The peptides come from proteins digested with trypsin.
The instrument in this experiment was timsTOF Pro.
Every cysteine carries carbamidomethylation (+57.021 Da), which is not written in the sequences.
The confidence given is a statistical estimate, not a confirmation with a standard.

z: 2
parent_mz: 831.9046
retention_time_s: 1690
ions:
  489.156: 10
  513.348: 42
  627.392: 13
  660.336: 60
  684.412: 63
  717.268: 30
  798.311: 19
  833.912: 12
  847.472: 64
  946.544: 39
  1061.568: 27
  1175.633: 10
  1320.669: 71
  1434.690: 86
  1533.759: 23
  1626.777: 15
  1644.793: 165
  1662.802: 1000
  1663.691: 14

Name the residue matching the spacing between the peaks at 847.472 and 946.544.
The peaks are 99.072 apart, matching valine (V) with residue mass 99.068.

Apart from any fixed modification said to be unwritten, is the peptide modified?
Negative.

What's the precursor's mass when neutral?
Multiplying (m/z − 1.00728) by 2 gives a neutral mass of 1661.795 Da.

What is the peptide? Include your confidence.
EVDSGNDVYGNPIKR (confidence 99%)

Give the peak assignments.
parent+: 1662.802
y(13)+: 1434.690
y(7)+: 847.472
y(6)+: 684.412
y(12)++: 660.336
y(4)+: 513.348
y(8)+: 946.544
b(7)+: 717.268
y(9)+: 1061.568
y(14)+: 1533.759
y(5)+: 627.392

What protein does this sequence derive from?
Metalloproteinase inhibitor 2 (timp2a, A0A8C9X7C2, Sander lucioperca), residues 56 to 70.

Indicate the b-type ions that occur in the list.
b7.